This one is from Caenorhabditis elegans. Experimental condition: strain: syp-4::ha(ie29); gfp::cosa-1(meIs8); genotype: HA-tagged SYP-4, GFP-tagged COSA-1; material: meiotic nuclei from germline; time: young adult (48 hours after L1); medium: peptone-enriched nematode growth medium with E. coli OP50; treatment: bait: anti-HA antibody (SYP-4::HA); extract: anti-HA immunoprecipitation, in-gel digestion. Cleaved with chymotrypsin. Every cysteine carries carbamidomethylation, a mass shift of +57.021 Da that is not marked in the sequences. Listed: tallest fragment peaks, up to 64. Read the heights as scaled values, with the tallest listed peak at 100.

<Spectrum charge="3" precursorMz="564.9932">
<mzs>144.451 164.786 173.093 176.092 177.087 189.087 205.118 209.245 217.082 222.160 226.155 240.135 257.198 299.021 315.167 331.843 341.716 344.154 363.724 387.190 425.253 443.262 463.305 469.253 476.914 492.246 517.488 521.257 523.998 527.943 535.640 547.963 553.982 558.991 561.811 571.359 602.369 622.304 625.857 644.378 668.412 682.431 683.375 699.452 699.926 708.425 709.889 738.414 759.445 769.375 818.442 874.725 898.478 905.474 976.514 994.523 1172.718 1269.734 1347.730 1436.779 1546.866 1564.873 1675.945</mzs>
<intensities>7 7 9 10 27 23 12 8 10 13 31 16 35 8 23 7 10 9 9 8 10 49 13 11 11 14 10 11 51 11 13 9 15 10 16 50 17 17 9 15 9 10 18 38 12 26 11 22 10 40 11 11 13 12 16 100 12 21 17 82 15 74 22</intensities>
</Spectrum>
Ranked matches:
  KKGEKKPKFTKDTSA: firm
Formula: C75H129N21O23 | Error: +0.4 ppm | Share of listed intensity explained: 63% | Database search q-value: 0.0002 | Protein match: Large ribosomal subunit protein eL6 (rpl-6, P47991) | Location: 31-45 | Species: Caenorhabditis elegans | Observed mass: 1691.958 Da | Residues whose order the peaks leave open: G3-E4, P7-K8, K11-D12, S14-A15
Fragment annotation: y2 (177.087) | int. TS (189.087) | int. DT (217.082) | int. KP (226.155) | b2 (257.198) | int. KGE (315.167) | b6-NH3 2+ (341.716) | b4-H2O (425.253) | b4 (443.262) | int. FTKD (492.246) | y5 (521.257) | precursor-H2O 3+ (558.991) | y10 2+ (561.811) | b5 (571.359) | int. PKFTK (602.369) | y6 (622.304) | y11 2+ (625.857) | b6-NH3 (682.431) | b6 (699.452) | b12 2+ (708.425) | y13-H2O 2+ (709.889) | y7 (769.375) | y9-H2O (976.514) | y9 (994.523) | b10 (1172.718) | y13 (1436.779) | y14-H2O (1546.866) | y14 (1564.873)